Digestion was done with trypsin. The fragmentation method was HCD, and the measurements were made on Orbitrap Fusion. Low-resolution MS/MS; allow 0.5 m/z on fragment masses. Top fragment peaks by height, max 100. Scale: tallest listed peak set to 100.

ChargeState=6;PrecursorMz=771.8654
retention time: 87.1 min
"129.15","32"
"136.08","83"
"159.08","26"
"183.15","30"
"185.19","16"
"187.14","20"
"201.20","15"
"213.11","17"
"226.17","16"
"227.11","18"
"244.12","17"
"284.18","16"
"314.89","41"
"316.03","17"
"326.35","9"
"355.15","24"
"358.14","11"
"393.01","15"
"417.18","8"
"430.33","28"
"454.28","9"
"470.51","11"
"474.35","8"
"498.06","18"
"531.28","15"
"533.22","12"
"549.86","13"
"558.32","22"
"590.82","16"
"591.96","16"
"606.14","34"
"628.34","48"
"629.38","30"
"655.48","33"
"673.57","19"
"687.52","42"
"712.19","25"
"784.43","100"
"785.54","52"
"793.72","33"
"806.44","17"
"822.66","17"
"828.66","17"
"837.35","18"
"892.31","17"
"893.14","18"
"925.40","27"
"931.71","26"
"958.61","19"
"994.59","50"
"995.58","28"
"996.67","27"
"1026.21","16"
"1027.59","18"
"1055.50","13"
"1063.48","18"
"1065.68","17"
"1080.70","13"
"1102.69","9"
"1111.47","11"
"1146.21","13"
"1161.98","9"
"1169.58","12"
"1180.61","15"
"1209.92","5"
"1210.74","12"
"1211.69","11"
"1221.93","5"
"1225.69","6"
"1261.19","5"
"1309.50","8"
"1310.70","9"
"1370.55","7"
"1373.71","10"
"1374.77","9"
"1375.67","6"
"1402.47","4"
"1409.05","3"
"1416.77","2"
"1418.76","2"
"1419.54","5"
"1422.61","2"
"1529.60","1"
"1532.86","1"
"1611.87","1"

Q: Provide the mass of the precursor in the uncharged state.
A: First m/z − 1.00728, then × 6: 4625.149 Da.

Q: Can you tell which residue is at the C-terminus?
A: The residue is lysine (K).

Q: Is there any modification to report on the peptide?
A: No reportable modification.

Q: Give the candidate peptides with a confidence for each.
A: DKQVLVHWGFYPDSYDTWVHSNDVDAEIEDAPIPEKPWK, probability 0.90

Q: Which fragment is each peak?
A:
430.33,y3
558.32,y4
784.43,y6
393.01,y6²⁺
994.59,y8
498.06,y8²⁺
1065.68,y9
1180.61,y10
590.82,y10²⁺
655.48,y11²⁺
1422.61,y12
244.12,b2
1063.48,b9
1210.74,b10
606.14,b10²⁺
1373.71,b11
793.72,b13²⁺
129.15,y1-H2O
226.17,b2-H2O
227.11,b2-NH3
355.15,b3-NH3
454.28,b4-NH3
687.52,y5 or b11²⁺
136.08,immonium Y
159.08,immonium W
785.54,y6+i
995.58,y8+i
1211.69,b10+i
1374.77,b11+i

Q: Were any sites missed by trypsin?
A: The chain stayed uncut after K2, which makes 1.

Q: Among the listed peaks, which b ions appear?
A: b2, b9, b10, b11 and b13.

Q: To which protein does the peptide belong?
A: SWI/SNF complex subunit SMARCC1 (Smarcc1, P97496), residues 225 to 263.